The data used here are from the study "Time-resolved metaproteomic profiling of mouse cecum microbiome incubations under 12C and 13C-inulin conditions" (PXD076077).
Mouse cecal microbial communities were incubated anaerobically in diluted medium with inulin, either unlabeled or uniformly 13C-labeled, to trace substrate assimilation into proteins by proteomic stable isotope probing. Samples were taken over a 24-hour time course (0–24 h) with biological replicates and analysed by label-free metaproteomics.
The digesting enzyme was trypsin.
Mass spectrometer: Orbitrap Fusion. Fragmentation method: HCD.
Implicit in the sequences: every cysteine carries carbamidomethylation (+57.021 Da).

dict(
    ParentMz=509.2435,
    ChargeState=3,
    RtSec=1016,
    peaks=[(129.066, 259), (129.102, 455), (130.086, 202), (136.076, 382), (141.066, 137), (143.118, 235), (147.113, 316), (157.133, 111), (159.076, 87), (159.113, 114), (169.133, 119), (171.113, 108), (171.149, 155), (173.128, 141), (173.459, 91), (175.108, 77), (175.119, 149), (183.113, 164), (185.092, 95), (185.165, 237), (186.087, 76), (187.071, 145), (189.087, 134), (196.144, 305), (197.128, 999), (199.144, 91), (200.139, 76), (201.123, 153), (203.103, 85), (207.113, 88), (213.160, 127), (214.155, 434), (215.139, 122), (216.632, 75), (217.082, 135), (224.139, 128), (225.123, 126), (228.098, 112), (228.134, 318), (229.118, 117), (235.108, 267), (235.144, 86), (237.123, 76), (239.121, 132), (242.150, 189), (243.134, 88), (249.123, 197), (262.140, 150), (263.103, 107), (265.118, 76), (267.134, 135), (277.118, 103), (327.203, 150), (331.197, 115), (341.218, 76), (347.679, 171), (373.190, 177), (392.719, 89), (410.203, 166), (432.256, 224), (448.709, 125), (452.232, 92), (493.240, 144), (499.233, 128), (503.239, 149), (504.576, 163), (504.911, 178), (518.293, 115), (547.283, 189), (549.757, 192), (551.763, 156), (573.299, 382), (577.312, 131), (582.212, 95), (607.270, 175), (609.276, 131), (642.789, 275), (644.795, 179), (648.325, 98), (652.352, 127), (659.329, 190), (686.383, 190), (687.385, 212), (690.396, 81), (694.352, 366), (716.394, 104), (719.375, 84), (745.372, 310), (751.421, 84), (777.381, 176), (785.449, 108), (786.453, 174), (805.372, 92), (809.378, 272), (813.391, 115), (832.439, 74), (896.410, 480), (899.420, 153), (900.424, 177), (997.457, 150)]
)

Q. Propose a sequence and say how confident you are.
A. QIADTTSDFDREK
Assignment confidence: 0.99

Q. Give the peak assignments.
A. 129.102 y1-H2O, 130.086 y1-NH3, 147.113 y1, 214.155 a2, 216.632 y3 2+, 224.139 b2-H2O, 225.123 b2-NH3, 242.150 b2, 347.679 y5 2+, 410.203 b4-H2O, 432.256 y3, 448.709 y7 2+, 499.233 y8 2+, 503.239 precursor-H2O 3+, 547.283 y4, 549.757 y9 2+, 607.270 y10 2+, 642.789 y11 2+, 694.352 y5, 809.378 y6, 896.410 y7, 997.457 y8

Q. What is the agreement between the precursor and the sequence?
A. With a calculated m/z of 509.2425, the error comes to +2.0 ppm.

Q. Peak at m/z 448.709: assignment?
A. For m/z 448.709, the assignment is y7 2+: the last 7 residues (SDFDREK), charge 2+.